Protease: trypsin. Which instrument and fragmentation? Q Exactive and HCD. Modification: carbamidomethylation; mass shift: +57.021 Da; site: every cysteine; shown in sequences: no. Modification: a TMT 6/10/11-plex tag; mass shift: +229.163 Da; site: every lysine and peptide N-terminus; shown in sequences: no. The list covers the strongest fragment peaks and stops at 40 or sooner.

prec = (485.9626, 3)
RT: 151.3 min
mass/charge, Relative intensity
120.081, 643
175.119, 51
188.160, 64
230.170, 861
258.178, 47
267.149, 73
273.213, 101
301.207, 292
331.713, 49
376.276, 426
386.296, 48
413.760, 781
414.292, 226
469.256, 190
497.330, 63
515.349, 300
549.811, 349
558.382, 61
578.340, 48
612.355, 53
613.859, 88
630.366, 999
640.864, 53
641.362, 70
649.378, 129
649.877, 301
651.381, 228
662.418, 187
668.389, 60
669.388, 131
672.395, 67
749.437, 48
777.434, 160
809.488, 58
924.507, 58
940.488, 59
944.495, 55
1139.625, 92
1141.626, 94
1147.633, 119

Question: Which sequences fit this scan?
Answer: ALTDFFRK
How sure: almost certain, 99%

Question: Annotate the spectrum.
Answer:
120.081	Imm-F
230.170	cleaved tag
258.178	y2-17(2+)
273.213	a1
301.207	b1
331.713	y3-17(2+)
376.276	y1
386.296	a2
413.760	y4(2+)
414.292	b2
497.330	b3-18
578.340	y7(2+)
612.355	b4-18
630.366	b4
662.418	y3-17
749.437	a5
777.434	b5
809.488	y4-17
924.507	b6

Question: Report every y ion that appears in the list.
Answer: y1, y4 and y7.

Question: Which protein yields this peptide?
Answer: Grancalcin (GCA, P28676), residues 187 to 194.

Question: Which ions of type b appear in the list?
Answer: b1, b2, b4, b5 and b6.